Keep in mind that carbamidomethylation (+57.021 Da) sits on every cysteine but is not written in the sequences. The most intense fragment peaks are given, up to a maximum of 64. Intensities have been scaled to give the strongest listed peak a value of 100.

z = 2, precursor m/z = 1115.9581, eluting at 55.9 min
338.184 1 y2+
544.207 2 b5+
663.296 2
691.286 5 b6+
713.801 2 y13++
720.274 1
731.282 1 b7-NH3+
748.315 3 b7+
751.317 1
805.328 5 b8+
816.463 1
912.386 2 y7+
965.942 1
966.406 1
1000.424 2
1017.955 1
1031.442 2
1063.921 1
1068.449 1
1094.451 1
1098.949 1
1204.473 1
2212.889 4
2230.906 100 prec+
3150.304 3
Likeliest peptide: NWDAGFGGPGASDSPCSETYR, 0.90
Molecular formula: C94H131N27O35S
Precursor mass error: -0.2 ppm
Intensity explained: 83%
Bonds covered: 6 of 20
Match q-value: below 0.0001
Order taken from the database: N1-G5, P9-S14, P15-T19, Y20-R21

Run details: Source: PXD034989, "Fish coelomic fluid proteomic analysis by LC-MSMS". Proteins were cut into peptides with trypsin. MS used: timsTOF Pro.